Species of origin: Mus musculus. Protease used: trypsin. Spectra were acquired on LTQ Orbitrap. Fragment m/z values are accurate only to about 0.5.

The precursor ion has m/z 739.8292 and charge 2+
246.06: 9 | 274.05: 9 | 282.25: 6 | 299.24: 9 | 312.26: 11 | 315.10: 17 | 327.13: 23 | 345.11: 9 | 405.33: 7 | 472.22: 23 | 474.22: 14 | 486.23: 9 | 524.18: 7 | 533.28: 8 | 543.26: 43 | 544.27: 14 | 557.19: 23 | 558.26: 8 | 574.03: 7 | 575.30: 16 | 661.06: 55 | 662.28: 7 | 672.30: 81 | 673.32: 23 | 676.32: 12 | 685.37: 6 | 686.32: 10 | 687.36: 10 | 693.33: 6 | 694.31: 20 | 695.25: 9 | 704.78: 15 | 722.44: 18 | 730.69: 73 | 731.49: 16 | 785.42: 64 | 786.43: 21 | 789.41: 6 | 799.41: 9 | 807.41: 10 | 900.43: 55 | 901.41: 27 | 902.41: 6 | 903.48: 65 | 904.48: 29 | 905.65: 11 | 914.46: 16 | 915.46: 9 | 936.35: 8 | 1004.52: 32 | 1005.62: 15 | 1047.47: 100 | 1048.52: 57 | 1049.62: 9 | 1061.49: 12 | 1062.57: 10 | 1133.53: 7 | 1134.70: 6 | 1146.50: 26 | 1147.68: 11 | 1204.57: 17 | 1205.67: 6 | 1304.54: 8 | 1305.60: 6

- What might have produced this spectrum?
  ASC[Propionamide]VFDIEAC[Carbamidomethyl]HR [probable]

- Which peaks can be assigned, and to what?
  312.26 (y2) | 315.10 (b3-H2O) | 472.22 (y3) | 524.18 (y8^2) | 543.26 (y4) | 544.27 (y4 M+1) | 574.03 (y9^2) | 661.06 (y10^2) | 672.30 (y5) | 673.32 (y5 M+1) | 676.32 (b6-H2O) | 694.31 (b6) | 695.25 (b6 M+1) | 704.78 (y11^2) | 730.69 (prec-H2O^2) | 785.42 (y6) | 786.43 (y6 M+1) | 789.41 (b7-H2O) | 807.41 (b7) | 900.43 (y7) | 901.41 (y7 M+1) | 936.35 (b8) | 1047.47 (y8) | 1048.52 (y8 M+1) | 1146.50 (y9) | 1147.68 (y9 M+1) | 1304.54 (b11) | 1305.60 (b11 M+1)